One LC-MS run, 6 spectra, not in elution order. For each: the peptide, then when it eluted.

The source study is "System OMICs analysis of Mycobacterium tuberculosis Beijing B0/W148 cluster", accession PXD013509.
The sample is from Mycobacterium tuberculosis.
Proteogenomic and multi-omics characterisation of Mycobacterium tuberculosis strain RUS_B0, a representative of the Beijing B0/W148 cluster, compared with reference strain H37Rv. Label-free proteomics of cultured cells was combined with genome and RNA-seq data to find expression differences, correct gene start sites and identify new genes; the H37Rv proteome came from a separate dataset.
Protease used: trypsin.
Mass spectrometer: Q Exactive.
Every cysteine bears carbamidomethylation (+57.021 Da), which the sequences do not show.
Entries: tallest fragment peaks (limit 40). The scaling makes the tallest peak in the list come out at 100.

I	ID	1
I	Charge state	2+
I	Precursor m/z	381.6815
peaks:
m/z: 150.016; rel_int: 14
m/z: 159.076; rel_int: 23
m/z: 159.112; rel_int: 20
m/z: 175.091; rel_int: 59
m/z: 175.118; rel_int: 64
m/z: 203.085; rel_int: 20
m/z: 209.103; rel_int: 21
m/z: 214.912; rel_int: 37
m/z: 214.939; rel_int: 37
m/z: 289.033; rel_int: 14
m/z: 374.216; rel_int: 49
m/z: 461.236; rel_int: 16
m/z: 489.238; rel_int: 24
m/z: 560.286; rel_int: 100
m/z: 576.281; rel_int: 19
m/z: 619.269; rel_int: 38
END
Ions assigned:
  175.09 a2
  175.12 y1
  203.09 b2
  374.22 y3
  489.24 y4
  560.29 y5
What it could be:
#1 AMADQAR (prob. 0.99)
RT (min): 11.8

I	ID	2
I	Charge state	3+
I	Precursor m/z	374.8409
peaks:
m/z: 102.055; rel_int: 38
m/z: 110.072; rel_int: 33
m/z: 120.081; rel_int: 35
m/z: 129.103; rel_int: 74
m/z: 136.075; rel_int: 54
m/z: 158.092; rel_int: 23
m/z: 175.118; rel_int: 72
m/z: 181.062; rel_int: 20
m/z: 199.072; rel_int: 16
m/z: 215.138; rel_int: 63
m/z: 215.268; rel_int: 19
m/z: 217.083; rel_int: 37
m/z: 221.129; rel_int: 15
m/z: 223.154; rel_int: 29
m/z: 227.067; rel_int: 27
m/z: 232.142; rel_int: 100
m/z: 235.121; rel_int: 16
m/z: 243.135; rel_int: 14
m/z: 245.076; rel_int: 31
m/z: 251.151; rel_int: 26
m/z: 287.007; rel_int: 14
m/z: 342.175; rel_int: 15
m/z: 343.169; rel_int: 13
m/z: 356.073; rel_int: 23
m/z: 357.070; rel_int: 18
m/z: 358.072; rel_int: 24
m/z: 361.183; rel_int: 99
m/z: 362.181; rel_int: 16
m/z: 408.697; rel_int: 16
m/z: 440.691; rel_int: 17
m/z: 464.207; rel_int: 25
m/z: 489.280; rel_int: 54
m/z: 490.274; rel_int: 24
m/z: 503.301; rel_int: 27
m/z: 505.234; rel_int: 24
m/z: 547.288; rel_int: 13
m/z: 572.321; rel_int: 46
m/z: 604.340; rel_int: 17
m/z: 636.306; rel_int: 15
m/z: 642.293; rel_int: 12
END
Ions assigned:
  102.06 imm E
  158.09 y1-NH3
  175.12 y1
  215.14 a2
  232.14 y2
  243.14 b2
  343.17 y3-H2O
  361.18 y3
  408.70 y7-CH4SO 2+
  440.69 y7 2+
  489.28 y4
  636.31 y5
What it could be:
#1 LEDEM(+15.99)KEGR (prob. 0.99)
RT (min): 10.8

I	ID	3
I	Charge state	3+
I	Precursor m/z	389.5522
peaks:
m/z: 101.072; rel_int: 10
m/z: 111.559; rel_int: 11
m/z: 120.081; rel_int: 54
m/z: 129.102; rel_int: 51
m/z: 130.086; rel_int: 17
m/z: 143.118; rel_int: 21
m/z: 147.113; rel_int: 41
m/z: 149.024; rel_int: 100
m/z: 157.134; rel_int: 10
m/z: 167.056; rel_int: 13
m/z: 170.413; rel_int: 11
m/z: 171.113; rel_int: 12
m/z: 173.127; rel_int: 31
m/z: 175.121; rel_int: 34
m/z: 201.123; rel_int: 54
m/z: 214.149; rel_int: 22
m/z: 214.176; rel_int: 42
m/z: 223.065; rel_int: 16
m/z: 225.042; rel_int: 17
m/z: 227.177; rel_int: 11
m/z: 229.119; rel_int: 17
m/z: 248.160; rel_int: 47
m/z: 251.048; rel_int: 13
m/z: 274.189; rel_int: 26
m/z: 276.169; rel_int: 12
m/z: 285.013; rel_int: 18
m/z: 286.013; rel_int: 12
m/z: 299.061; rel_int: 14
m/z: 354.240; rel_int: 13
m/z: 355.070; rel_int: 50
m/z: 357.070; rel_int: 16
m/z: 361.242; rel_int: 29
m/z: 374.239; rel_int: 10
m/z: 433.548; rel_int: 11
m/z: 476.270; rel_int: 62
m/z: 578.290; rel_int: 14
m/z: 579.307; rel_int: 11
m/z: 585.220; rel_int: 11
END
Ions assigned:
  120.08 imm F
  129.10 y1-H2O
  130.09 y1-NH3
  147.11 y1
  248.16 y2
  276.17 b2
  361.24 y3
  476.27 y4
  578.29 b6
What it could be:
#1 FKGTSGIDLTK (prob. 0.99)
RT (min): 23.6

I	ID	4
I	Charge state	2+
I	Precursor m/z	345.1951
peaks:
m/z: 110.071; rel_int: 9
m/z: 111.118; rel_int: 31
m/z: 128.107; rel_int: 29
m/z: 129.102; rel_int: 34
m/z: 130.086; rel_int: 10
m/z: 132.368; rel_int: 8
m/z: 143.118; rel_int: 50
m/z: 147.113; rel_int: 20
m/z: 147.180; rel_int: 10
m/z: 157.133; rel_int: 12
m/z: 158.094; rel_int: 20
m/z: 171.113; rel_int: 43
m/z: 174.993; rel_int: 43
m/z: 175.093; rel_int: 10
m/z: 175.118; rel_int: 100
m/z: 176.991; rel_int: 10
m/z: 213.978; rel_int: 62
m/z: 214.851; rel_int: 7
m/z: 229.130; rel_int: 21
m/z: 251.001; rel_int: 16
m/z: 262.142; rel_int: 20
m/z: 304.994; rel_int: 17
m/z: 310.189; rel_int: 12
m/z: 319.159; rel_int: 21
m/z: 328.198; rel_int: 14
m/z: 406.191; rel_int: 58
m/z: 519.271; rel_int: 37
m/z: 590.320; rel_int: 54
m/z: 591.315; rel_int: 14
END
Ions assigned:
  129.10 y1-H2O
  130.09 y1-NH3
  143.12 a2
  147.11 y1
  171.11 b2
  262.14 y2
  319.16 y3
  406.19 y4
  519.27 y5
  590.32 y6
What it could be:
#1 VAISGDK (prob. 0.99)
RT (min): 11.8

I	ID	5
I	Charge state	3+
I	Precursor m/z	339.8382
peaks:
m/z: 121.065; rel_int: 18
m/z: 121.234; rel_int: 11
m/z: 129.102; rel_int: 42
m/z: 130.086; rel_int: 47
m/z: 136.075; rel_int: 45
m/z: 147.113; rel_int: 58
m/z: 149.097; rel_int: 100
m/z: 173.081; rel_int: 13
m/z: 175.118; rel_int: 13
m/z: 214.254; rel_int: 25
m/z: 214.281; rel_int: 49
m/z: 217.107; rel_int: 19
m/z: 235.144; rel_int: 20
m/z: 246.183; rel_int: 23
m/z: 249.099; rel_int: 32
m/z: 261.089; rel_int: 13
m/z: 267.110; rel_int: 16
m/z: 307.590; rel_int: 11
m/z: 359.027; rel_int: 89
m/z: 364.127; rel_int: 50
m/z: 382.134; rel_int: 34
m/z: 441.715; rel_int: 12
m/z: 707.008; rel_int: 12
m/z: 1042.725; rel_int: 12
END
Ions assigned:
  129.10 y1-H2O
  130.09 y1-NH3
  136.08 imm Y
  147.11 y1
  246.18 y2
  249.10 b2-H2O
  267.11 b2
  364.13 b3-H2O
  382.13 b3
What it could be:
#1 EHDLNYVK (prob. 0.99)
RT (min): 15.9

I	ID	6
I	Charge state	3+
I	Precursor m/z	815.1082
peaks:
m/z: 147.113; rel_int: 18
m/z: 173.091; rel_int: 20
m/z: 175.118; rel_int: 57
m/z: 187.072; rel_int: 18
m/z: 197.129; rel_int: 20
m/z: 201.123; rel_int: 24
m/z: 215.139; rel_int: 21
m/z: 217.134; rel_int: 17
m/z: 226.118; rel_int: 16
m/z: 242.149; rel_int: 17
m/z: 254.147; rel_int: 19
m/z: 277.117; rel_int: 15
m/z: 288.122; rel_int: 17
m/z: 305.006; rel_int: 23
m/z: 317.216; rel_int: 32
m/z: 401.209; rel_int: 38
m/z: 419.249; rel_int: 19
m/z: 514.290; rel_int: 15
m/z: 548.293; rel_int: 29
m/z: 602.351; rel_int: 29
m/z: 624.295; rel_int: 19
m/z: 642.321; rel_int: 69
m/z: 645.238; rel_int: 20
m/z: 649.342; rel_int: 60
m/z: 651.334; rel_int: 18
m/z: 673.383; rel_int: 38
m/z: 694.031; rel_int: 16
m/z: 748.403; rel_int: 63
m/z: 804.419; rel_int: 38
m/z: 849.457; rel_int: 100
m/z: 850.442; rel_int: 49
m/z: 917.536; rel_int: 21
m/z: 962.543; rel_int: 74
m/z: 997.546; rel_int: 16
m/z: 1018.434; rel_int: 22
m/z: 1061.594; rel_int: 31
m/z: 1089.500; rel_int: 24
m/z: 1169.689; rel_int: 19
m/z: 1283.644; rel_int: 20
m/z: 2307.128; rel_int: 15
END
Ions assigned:
  175.12 y1
  187.07 int GE
  197.13 b2-H2O
  201.12 int VT
  215.14 b2
  226.12 int QP
  254.15 b3-H2O
  288.12 int TGE
  401.21 b4
  419.25 y3
  514.29 b5
  548.29 y4
  649.34 y5
  748.40 y6
  849.46 y7
  962.54 y8
  1061.59 y9
  1283.64 b13
What it could be:
#1 LTGEIQPGVTATDVVLTVTEMLR (prob. 0.99)
RT (min): 76.3